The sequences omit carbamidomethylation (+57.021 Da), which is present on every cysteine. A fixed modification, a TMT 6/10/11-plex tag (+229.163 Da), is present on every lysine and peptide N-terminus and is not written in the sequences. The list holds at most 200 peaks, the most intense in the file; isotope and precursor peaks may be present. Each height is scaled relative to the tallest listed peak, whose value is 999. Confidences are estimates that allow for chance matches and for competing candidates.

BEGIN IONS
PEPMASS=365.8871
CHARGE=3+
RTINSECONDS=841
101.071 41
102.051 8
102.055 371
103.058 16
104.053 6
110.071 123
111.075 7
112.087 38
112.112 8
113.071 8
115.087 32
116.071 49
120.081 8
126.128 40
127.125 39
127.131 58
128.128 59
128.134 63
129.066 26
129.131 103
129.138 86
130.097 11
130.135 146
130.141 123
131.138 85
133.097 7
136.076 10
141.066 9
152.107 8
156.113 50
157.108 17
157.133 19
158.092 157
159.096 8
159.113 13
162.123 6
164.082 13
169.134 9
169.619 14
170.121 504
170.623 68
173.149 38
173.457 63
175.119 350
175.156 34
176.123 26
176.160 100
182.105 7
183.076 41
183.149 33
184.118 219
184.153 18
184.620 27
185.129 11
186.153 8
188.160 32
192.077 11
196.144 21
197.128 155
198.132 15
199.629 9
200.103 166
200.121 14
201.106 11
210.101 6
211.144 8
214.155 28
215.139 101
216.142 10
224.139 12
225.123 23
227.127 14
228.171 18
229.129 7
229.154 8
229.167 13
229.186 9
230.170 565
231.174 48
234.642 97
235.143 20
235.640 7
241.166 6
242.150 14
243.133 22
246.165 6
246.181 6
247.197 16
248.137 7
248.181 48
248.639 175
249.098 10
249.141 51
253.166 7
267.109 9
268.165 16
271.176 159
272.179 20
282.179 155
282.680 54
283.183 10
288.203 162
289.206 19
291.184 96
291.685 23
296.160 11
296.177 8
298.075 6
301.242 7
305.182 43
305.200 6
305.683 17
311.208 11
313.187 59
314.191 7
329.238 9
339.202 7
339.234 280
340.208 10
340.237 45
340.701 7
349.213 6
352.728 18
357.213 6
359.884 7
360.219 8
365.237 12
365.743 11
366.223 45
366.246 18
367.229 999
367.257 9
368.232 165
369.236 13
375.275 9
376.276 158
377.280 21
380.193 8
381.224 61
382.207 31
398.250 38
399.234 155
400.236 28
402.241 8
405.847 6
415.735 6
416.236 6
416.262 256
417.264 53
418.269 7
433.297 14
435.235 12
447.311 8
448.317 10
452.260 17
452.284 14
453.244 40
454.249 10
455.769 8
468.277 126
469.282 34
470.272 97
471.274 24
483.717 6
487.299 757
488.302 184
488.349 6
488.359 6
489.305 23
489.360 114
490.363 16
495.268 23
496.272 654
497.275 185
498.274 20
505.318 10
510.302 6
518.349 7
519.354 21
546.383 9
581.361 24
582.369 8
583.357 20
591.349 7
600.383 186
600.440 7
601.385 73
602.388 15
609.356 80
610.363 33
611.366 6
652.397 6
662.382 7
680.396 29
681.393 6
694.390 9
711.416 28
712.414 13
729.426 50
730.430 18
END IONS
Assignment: HELAQLR, 0.99
Precursor mass error: -0.4 ppm
Share of listed intensity explained: 64%
Bond coverage: 6 of 6
Protein's organism: Homo sapiens
Order taken from the database: none
Peak labels:
101.071  imm Q
102.055  imm E
103.058  imm E 13C
110.071  imm H
111.075  imm H 13C
112.087  imm R-NH3
126.128  reporter
127.125  reporter
127.131  reporter
128.128  reporter
128.134  reporter
129.131  reporter
129.138  reporter
130.135  reporter
130.141  reporter
131.138  reporter
157.108  y1-H2O
157.133  int LA-CO
158.092  y1-NH3
159.096  y1-NH3 13C
175.119  y1
176.123  y1 13C
184.118  b1++
184.620  b1++ 13C
185.129  int LA
200.103  int AQ
200.121  y3-NH3++
201.106  int AQ 13C
214.155  int QL-CO
215.139  int EL-CO
216.142  int EL-CO 13C
225.123  int EL-H2O
230.170  intact tag
231.174  intact tag 13C
235.640  y4-NH3++
242.150  int QL
243.133  int EL
248.639  b2++
249.141  b2++ 13C
271.176  y2-NH3
272.179  y2-NH3 13C
288.203  y2
289.206  y2 13C
296.177  b3-H2O++
305.182  b3++
305.683  b3++ 13C
313.187  int LAQ
314.191  int LAQ 13C
339.234  a1
340.237  a1 13C
340.701  b4++
359.884  prec-H2O+++
360.219  prec-H2O+++ 13C
398.250  y3-H2O
399.234  y3-NH3
400.236  y3-NH3 13C
416.262  y3
417.264  y3 13C
418.269  y3 13C2
468.277  a2
469.282  a2 13C
470.272  y4-NH3
471.274  y4-NH3 13C
487.299  y4
488.302  y4 13C
489.305  y4 13C2
496.272  b2
497.275  b2 13C
498.274  b2 13C2
581.361  a3
582.369  a3 13C
583.357  y5-NH3
591.349  b3-H2O
600.383  y5
601.385  y5 13C
602.388  y5 13C2
609.356  b3
610.363  b3 13C
611.366  b3 13C2
652.397  a4
662.382  b4-H2O
680.396  b4
681.393  b4 13C
711.416  y6-H2O
712.414  y6-H2O 13C
729.426  y6
730.430  y6 13C

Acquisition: Derived from Homo sapiens. Recorded for this sample: material: sperm from semen; clinical group: normal. Protein digestion was performed with trypsin. Spectra were recorded on Orbitrap Fusion using HCD fragmentation.